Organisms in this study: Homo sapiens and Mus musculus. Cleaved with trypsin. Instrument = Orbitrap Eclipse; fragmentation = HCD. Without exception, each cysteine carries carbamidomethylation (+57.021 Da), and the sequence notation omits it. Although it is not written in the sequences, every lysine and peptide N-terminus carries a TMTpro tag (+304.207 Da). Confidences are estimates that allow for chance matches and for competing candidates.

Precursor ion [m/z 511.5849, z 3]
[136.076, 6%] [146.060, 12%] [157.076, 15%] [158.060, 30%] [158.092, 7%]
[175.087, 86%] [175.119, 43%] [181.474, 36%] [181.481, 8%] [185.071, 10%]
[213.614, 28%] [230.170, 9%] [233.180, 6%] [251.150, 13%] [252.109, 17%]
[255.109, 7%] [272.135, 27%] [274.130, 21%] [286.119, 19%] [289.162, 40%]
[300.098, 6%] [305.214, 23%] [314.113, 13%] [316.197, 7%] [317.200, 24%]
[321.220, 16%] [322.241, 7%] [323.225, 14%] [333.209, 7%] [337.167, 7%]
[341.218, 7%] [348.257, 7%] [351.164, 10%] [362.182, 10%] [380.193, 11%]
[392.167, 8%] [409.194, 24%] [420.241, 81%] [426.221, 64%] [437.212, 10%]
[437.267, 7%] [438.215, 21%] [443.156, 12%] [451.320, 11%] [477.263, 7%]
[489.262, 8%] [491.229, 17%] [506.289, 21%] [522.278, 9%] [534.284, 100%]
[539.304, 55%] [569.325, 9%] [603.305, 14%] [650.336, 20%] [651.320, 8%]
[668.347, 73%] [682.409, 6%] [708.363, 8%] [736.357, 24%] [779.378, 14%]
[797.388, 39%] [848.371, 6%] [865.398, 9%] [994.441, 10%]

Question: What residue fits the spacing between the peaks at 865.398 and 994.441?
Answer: Between the peaks lies a gap of 129.043, matching glutamate (E), for which the residue mass is 129.043.

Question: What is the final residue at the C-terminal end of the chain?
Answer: Arginine [R].

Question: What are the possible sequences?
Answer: DNW(ox)EELHNR [90%]

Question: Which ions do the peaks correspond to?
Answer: 158.09 is y1-NH3, 175.12 is y1, 213.61 is y3^2, 251.15 is LH internal, 252.11 is HN internal, 272.14 is y2-NH3, 289.16 is y2, 305.21 is intact tag, 362.18 is ELH-H2O internal, 380.19 is ELH internal, 409.19 is y3-NH3, 420.24 is b1, 426.22 is y3, 491.23 is y7-H2O^2, 506.29 is a2, 522.28 is y4-NH3, 534.28 is b2, 539.30 is y4, 650.34 is y5-H2O, 651.32 is y5-NH3, 668.35 is y5, 708.36 is a3, 736.36 is b3, 779.38 is y6-H2O, 797.39 is y6, 848.37 is b4-NH3, 865.40 is b4, 994.44 is b5

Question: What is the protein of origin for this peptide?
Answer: Puromycin-sensitive aminopeptidase (Npepps, Q11011, Mus musculus), residues 834 to 842.

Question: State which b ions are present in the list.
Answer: b1, b2, b3, b4 and b5.

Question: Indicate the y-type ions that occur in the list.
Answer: y1, y2, y3, y4, y5 and y6.

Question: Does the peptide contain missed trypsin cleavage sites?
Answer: Missed sites: 0.